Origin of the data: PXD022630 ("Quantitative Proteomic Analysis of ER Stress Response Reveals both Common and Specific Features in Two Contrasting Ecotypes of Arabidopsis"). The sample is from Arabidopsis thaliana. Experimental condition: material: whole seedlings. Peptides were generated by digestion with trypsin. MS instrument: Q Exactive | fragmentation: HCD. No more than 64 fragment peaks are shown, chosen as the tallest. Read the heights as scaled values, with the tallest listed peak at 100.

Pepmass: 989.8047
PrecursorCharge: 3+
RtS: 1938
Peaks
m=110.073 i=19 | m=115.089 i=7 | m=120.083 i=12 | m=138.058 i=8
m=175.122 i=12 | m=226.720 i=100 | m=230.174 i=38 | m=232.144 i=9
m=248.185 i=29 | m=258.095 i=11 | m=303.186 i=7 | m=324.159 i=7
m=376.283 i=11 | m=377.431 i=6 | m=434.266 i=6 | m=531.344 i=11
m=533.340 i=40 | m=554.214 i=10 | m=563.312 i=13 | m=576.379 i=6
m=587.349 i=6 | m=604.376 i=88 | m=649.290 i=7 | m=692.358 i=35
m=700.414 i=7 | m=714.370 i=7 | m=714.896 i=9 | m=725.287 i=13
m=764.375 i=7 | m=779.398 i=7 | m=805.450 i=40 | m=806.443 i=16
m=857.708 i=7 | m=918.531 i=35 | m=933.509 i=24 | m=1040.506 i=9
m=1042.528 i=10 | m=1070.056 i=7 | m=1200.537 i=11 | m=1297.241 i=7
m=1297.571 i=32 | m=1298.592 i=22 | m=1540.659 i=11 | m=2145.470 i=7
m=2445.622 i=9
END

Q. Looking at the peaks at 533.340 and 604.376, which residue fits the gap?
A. The gap is 71.036, which matches alanine (A), residue mass 71.037.

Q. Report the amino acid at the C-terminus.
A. Arginine, symbol R.

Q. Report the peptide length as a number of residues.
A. 25 residues in total.

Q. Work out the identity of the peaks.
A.
m/z 175.122: y1
m/z 232.144: y2
m/z 303.186: y3
m/z 764.375: y7
m/z 1040.506: y9
m/z 1200.537: y10
m/z 1297.571: y11
m/z 649.290: y11²⁺
m/z 1540.659: y13
m/z 434.266: b2
m/z 533.340: b3
m/z 604.376: b4
m/z 1042.528: b8
m/z 576.379: a4
m/z 324.159: int(PPE)
m/z 554.214: int(PPEDD)
m/z 120.083: immonium F
m/z 230.174: whole tag
m/z 1298.592: y11 13C

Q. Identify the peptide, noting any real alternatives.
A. [+229.1629]-FGVAPPEDDGNVNEPC[+57.0215]FETC[+57.0215]SIAGR
Conf.: very high

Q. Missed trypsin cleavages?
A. Count: 0.

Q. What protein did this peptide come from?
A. (thale cress) hypothetical protein (At4g01995, A0A654FL43), residues 223 to 247 (not unique: other genes encoding it, 1).

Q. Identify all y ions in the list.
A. y1, y2, y3, y7, y9, y10, y11 and y13.